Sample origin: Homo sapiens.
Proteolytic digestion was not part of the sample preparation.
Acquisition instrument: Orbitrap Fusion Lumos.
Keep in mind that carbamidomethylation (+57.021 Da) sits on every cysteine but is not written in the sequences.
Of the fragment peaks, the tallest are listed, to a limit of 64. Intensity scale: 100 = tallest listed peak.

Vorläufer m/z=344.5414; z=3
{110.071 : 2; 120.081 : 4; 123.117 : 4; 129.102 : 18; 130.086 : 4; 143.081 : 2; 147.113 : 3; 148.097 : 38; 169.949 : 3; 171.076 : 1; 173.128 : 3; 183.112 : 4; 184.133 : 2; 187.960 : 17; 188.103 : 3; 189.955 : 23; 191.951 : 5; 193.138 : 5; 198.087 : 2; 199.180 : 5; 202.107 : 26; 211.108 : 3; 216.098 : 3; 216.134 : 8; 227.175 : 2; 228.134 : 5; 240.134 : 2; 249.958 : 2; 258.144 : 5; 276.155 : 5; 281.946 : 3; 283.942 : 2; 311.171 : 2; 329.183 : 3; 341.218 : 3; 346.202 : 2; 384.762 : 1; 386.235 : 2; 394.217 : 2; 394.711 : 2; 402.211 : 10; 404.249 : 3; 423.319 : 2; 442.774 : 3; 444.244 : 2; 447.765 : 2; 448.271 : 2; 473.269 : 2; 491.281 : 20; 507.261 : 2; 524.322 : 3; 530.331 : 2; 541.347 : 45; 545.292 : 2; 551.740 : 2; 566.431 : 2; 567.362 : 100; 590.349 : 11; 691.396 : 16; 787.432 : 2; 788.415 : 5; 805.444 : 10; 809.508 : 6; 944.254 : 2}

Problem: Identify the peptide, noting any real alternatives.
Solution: ILNTVSKEK (0.99)

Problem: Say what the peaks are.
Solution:
- 129.102: y1-H2O
- 130.086: y1-NH3
- 147.113: y1
- 199.180: a2
- 227.175: b2
- 258.144: y2-H2O
- 276.155: y2
- 311.171: internal LNT-H2O
- 329.183: internal LNT
- 341.218: b3
- 346.202: y6++
- 386.235: y3-H2O
- 394.217: y7-H2O++
- 394.711: y7-NH3++
- 404.249: y3
- 444.244: internal VSKE
- 473.269: y4-H2O
- 491.281: y4
- 590.349: y5
- 691.396: y6
- 787.432: y7-H2O
- 788.415: y7-NH3
- 805.444: y7

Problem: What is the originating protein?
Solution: Beta/gamma crystallin domain-containing protein 1 (CRYBG1, Q9Y4K1), residues 2111 to 2119.